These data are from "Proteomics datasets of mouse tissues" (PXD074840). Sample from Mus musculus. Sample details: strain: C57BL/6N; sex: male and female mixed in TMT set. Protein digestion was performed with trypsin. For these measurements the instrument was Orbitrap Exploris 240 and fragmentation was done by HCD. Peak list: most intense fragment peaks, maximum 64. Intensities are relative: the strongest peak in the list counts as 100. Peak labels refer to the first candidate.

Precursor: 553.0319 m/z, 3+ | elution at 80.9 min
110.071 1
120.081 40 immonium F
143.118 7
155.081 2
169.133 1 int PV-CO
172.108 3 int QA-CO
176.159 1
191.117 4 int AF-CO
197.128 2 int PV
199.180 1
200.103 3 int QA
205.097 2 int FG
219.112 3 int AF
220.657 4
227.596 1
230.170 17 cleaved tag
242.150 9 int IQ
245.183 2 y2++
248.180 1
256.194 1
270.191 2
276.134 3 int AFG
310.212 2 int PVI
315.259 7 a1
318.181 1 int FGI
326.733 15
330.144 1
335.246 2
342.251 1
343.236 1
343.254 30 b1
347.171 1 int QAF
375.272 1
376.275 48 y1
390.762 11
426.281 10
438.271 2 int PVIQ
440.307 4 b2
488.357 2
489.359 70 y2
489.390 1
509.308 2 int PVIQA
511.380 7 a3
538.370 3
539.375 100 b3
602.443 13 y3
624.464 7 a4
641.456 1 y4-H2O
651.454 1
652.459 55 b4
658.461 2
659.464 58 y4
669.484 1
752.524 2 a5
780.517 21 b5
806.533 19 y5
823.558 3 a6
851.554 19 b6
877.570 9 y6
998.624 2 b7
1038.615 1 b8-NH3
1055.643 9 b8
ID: [TMT6plex]-IPVIQAFGILK[TMT6plex], probability 0.99
Matched intensity: 89% | Bonds covered: 10 of 10 | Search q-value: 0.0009 | Taxon: Mus musculus | Cleavage: one end was not made by the enzyme